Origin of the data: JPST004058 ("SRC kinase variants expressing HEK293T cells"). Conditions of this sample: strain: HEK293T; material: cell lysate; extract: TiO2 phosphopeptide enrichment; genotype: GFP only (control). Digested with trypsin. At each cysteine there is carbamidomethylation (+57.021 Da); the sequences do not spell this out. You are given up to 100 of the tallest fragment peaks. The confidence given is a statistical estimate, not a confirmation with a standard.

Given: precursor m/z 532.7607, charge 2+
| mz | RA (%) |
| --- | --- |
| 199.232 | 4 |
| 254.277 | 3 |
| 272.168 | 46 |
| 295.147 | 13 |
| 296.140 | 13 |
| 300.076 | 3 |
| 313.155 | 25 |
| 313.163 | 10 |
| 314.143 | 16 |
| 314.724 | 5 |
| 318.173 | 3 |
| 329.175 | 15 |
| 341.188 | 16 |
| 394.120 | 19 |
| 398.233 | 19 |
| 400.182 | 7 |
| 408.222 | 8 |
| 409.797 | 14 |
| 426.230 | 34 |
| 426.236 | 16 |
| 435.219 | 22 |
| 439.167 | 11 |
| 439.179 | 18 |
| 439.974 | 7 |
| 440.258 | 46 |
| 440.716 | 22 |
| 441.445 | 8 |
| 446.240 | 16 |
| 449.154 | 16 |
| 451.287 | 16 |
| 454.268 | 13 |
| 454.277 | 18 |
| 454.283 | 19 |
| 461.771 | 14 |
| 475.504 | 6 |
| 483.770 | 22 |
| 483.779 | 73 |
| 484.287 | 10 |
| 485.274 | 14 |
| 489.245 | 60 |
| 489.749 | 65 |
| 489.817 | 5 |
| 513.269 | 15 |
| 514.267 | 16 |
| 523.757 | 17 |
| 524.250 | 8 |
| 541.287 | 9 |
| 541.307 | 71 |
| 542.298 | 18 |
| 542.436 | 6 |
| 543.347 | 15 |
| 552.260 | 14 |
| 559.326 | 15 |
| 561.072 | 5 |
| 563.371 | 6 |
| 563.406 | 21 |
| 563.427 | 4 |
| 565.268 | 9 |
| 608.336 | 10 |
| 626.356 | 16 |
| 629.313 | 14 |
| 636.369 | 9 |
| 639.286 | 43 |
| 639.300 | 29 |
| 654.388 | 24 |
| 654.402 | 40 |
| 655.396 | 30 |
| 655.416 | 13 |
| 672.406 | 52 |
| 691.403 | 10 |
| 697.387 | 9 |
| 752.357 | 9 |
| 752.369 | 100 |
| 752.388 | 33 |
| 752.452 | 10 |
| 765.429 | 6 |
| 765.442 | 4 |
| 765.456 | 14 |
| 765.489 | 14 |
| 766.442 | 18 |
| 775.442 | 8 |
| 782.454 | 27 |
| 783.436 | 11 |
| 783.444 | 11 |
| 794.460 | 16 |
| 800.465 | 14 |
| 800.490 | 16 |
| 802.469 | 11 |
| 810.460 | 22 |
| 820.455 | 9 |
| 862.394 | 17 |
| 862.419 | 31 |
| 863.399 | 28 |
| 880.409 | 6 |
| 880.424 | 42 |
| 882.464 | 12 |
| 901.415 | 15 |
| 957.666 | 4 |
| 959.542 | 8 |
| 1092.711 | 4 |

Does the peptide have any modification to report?
Yes, the following: phosphorylation on S7.

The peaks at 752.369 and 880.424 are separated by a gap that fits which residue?
A gap of 128.055 fits glutamine (Q), residue mass 128.059.

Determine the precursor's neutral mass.
First m/z − 1.00728, then × 2: 1063.507 Da.

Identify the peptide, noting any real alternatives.
SPQLSLS(ph)PR
ID confidence: 99%

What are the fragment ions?
ion	m/z
y2	272.17
y3	439.17
y4	552.26
y5	639.29
y6	752.37
y7	880.42
y7++	440.72
y8++	489.25
b3	313.16
b4	426.24
b5	513.27
b6	626.36
y3-H3PO4	341.19
y4-H3PO4	454.28
y5-H3PO4	541.31
y6-H3PO4	654.39
y7-H3PO4	782.45
y7-H2O	862.42
y7-NH3	863.40
y8-H3PO4++	440.26
b4-H2O	408.22
b6-H2O	608.34
a5	485.27
precursor-H3PO4++	483.77
precursor-H2O++	523.76
precursor-NH3++	524.25
y8++ M+1	489.75

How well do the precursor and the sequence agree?
theoretical_mz=532.7604; error=+0.5 ppm.

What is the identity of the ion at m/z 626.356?
For m/z 626.356, the assignment is b6: the first 6 residues (SPQLSL), charge 1+.

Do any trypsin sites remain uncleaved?
None.